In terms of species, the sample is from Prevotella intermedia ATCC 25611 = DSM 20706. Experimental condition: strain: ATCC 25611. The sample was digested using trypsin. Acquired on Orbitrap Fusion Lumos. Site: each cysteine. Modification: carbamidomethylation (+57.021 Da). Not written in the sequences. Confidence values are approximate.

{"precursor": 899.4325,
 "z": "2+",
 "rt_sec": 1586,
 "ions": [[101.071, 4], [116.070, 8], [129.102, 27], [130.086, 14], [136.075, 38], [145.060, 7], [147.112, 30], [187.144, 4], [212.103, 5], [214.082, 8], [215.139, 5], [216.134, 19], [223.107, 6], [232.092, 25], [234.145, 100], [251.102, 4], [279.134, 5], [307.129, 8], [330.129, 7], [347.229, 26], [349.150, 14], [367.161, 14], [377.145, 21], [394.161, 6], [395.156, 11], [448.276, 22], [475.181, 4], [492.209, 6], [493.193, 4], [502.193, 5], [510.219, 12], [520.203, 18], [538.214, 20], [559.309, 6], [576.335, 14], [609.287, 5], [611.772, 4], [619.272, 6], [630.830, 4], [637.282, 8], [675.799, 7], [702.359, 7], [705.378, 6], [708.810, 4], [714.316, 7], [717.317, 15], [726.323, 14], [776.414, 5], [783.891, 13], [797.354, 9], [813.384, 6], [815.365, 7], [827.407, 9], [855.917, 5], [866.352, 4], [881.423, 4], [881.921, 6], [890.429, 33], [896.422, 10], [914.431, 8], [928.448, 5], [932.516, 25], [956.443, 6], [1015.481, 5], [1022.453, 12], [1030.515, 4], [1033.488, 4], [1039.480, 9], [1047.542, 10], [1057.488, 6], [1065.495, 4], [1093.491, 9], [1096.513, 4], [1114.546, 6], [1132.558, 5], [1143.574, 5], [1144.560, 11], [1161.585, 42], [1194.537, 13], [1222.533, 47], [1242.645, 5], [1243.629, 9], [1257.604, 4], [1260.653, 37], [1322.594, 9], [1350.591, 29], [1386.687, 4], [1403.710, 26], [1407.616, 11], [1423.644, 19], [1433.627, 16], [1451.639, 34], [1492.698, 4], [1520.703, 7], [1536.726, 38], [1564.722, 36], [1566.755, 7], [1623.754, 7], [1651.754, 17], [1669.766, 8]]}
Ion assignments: y1 at 147.112 | y2 at 234.145 | y3 at 347.229 | y4 at 448.276 | y5 at 576.335 | y6 at 705.378 | y7 at 776.414 | y8 at 932.516 | y12 at 1403.710 | y12(2+) at 702.359 | y13(2+) at 783.891 | y14(2+) at 827.407 | y15(2+) at 855.917 | b2 at 145.060 | b3 at 232.092 | b4 at 395.156 | b8 at 866.352 | b9 at 1022.453 | b10 at 1093.491 | b11 at 1222.533 | b11(2+) at 611.772 | b12 at 1350.591 | b12(2+) at 675.799 | b13 at 1451.639 | b13(2+) at 726.323 | b14 at 1564.722 | b15 at 1651.754 | y1-18 at 129.102 | y1-17 at 130.086 | y2-18 at 216.134 | y5-17 at 559.309 | y12-17 at 1386.687 | b3-18 at 214.082 | b4-18 at 377.145 | b13-18 at 1433.627 | b13-18(2+) at 717.317 | a4 at 367.161 | a10 at 1065.495 | a11 at 1194.537 | a12 at 1322.594 | a13 at 1423.644 | a14 at 1536.726 | a15 at 1623.754 | parent-18(2+) at 890.429 | internal-TL-28 at 187.144 | internal-TL at 215.139 | internal-SY-28 at 223.107 | internal-SY at 251.102 | Imm-Q at 101.071 | Imm-Y at 136.075
Likeliest peptide: SGSYEVNERAEQTLSK (confidence 99%)
Mods: none
Chemical formula: C74H120N22O30
Precursor mass error: -2.0 ppm
Share of listed intensity explained: 67%
Cleavages seen: 12 of 15
Measured neutral mass: 1796.850 Da
Residues the ladder does not order: E5-E8